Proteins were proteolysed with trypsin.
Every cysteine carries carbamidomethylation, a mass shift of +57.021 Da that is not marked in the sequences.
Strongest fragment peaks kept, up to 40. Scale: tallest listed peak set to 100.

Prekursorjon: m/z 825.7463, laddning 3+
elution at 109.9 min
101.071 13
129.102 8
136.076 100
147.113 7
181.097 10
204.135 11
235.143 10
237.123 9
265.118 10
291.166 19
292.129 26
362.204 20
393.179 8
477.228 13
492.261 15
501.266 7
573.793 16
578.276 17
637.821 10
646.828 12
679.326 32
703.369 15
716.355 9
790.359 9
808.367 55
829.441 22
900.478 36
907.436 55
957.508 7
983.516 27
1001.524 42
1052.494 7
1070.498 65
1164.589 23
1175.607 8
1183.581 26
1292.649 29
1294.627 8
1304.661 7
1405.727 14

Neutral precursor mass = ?
2474.217 Da; that is (m/z − 1.00728) times 3.

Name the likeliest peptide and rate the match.
TLDRETIATYQLYVETTDASGK
Probability correct: 99%

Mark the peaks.
136.08	immonium Y
1070.50	y10
808.37	y8
907.44	y9
1001.52	b9
900.48	b8
679.33	y7
1292.65	b11
983.52	b9-H2O
292.13	internal YQ
1183.58	y11
1164.59	b10
829.44	b7
362.20	y4
291.17	y3
578.28	y6
573.79	b10-H2O++
703.37	b12++
492.26	b9-H2O++
1405.73	b12
101.07	immonium Q
477.23	y5
646.83	b11++
204.14	y2
637.82	b11-H2O++
265.12	internal TY
790.36	y8-H2O
237.12	internal TY-CO
716.36	b6
393.18	internal TYQ
129.10	y1-H2O
1052.49	y10-H2O
501.27	b9++
147.11	y1

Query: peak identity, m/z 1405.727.
At m/z 1405.727: b12, corresponding to the first 12 residues (TLDRETIATYQL), charge 1+.

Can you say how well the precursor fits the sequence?
Theoretical m/z 825.7465; mass error -0.2 ppm.

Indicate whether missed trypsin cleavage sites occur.
Number missed: 1, directly after R4.

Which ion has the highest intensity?
Peak at m/z 136.076, assigned immonium Y: the immonium ion of tyrosine.